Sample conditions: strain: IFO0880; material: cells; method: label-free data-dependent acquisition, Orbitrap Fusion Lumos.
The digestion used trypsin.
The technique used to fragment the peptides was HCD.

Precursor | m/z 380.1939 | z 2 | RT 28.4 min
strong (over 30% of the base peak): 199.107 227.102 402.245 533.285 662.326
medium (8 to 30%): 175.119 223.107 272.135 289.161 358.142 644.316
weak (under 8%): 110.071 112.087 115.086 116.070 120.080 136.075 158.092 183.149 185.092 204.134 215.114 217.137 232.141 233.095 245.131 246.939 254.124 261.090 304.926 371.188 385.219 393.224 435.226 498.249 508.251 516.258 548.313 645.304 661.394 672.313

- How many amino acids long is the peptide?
  7 residues.

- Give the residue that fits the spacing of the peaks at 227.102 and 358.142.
  The step is 131.040; methionine (M) has residue mass 131.040 and matches it.

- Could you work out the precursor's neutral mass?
  It is 758.373 Da, since (m/z − 1.00728) × 2 gives that value.

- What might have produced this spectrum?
  PEMLGGR - 0.99

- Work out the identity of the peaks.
  112.087: imm(R-NH3), 158.092: y1-NH3, 175.119: y1, 199.107: a2, 215.114: y2-NH3, 217.137: int(ML-CO), 227.102: b2, 232.141: y2, 233.095: int(EM-CO), 245.131: int(ML), 261.090: int(EM), 272.135: y3-NH3, 289.161: y3, 358.142: b3, 371.188: precursor-H2O++, 385.219: y4-NH3, 402.245: y4, 516.258: y5-NH3, 533.285: y5, 644.316: y6-H2O, 645.304: y6-NH3, 662.326: y6

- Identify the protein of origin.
  RHTO0S01e09868g1_1 (RHTO0S_01e09868g, A0A061AMH6, Rhodotorula toruloides), residues 60 to 66; the same sequence is also encoded elsewhere (other genes: 2).

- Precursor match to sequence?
  Since the calculated m/z is 380.1945, the error works out to -1.7 ppm.